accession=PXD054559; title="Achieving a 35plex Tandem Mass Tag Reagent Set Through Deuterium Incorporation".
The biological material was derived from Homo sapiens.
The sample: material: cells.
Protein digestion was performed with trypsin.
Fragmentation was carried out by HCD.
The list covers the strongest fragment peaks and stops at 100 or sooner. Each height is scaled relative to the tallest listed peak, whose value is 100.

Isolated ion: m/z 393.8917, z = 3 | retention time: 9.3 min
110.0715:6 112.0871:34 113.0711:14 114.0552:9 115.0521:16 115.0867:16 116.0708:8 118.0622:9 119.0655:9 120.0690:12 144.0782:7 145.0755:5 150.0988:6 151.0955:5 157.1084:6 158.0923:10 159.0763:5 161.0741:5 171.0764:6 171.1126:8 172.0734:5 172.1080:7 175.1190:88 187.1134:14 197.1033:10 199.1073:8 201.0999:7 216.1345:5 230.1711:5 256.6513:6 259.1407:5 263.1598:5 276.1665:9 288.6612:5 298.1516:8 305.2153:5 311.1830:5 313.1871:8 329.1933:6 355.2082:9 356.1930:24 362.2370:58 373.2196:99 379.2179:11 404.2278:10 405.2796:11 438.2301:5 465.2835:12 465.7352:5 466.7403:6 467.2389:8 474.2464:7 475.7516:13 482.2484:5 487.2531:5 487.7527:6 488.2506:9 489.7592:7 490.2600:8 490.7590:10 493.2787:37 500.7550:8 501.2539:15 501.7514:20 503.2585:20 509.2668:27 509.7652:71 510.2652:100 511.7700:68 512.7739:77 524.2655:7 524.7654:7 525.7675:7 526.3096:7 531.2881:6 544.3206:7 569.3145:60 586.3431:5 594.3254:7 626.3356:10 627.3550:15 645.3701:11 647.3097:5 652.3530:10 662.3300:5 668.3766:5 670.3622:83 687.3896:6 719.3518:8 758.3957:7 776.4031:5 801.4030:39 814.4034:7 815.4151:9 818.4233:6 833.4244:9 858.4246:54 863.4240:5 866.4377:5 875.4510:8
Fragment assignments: 175.1190 is y1 +R, 276.1665 is y2 +T, 373.2196 is y3 +P, 187.1134 is y3^2, 586.3431 is y5 +GR, 687.3896 is y6 +T, 818.4233 is y7 +M, 362.2370 is b1 +[TMTpro]-G, 493.2787 is b2 +M, 594.3254 is b3 +T, 404.2278 is b5^2 +GR, 157.1084 is y1-H2O, 158.0923 is y1-NH3, 259.1407 is y2-NH3, 355.2082 is y3-H2O, 356.1930 is y3-NH3, 256.6513 is y4-NH3^2, 569.3145 is y5-NH3, 670.3622 is y6-NH3, 801.4030 is y7-NH3, 465.2835 is a2, 311.1830 is int(GRP), 112.0871 is immonium R-NH3, 305.2153 is tag ion
Leading candidate: [TMTpro]-GMTGRPTR
Est. probability: 99%
Modifications: a TMTpro tag on the N-terminus | Molecular formula: C42[13C]7H87N15[15N]2O14S | Monoisotopic mass: 1178.6515 Da | Mass error: +1.5 ppm | Intensity explained: 40% | Source protein: Cytosol aminopeptidase (LAP3, P28838) | Protein positions: 498-505 | Protein's organism: Homo sapiens | Precursor neutral mass: 1178.653 Da | Order taken from the database: G4-R5